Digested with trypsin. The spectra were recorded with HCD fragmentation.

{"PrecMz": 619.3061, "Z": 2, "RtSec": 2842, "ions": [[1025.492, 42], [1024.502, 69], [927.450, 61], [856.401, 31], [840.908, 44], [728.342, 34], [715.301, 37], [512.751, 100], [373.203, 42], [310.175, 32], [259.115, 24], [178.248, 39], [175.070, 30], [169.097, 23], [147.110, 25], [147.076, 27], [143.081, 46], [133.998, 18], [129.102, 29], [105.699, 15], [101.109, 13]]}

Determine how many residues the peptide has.
Peptide length = 12 residues.

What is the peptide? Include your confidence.
AAAPAQTTTDYK
Reliability: 99%

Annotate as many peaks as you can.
{"y1-H2O+": 129.102, "b2+": 143.081, "y1+": 147.110, "internal-AP": 169.097, "y2+": 310.175, "y9++": 512.751, "y6+": 728.342, "y7+": 856.401, "y8+": 927.450, "y9+": 1024.502}

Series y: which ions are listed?
y1, y2, y6, y7, y8 and y9.

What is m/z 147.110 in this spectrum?
The ion at m/z 147.110 is y1+, corresponding to the last residue (K), charge 1+.